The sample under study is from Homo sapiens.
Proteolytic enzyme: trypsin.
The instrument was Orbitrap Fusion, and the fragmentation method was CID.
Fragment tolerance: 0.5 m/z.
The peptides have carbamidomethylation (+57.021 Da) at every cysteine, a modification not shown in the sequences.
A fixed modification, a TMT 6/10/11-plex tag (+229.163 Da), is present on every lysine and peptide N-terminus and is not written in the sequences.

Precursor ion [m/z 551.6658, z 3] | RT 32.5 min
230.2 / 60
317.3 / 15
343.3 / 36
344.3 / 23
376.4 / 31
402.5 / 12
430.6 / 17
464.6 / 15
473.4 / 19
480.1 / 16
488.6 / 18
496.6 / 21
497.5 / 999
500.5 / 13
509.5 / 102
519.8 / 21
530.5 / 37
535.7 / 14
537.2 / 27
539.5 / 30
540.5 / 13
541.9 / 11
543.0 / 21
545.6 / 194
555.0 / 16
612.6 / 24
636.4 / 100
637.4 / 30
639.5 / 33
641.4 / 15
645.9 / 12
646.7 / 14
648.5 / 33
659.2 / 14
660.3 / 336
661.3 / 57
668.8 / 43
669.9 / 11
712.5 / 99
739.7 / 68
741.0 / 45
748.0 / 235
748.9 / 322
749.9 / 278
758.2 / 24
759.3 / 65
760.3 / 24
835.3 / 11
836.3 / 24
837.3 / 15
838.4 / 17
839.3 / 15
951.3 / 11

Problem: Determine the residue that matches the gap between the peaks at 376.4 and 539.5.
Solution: Subtraction gives 163.1, which matches the residue mass of tyrosine (Y) (163.1).

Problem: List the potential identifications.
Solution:
* SLDDKPYK | very strong, 99%

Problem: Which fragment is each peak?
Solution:
mz,ion
376.4,y1+
497.5,y4++
509.5,b5++
539.5,y2+
540.5,y2+ 13C
545.6,b3+
612.6,y6++
636.4,y3+
637.4,y3+ 13C
639.5,b7++
660.3,b4+
661.3,b4+ 13C
668.8,y7++